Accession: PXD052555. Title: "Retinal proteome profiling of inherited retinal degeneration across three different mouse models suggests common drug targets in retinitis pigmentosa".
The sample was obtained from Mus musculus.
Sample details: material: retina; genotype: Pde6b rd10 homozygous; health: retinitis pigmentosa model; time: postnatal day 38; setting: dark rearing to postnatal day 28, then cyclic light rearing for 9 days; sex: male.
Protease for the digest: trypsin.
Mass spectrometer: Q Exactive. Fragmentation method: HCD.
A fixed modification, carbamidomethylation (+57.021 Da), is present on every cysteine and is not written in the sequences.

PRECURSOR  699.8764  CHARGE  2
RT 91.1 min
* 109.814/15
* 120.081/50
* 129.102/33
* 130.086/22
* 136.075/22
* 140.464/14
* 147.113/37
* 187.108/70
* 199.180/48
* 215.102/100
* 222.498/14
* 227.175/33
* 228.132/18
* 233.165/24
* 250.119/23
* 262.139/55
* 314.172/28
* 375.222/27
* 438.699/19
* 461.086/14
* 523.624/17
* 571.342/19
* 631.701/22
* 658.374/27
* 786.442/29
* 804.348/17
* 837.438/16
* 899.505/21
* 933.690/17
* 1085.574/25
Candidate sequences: {"DVVDALQSPLVDK": "near certain"}
Theoretical neutral mass: 1397.7402 Da | Explained intensity: 53% | Cleavages seen: 8 of 12 | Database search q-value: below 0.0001 | From protein: Acyl-coenzyme A thioesterase 1 (Acot1, O55137) | Residues: 291-303 | Protein's organism: Mus musculus | Neutral mass: 1397.738 Da
Explained peaks: b_2+ at 215.102, a_2+ at 187.108, y_2+ at 262.139, y_1+ at 147.113, y_1-H2O+ at 129.102, y_7+ at 786.442, b_3+ at 314.172, y_6+ at 658.374, y_10+ at 1085.574, y_1-NH3+ at 130.086, y_8+ at 899.505, y_5+ at 571.342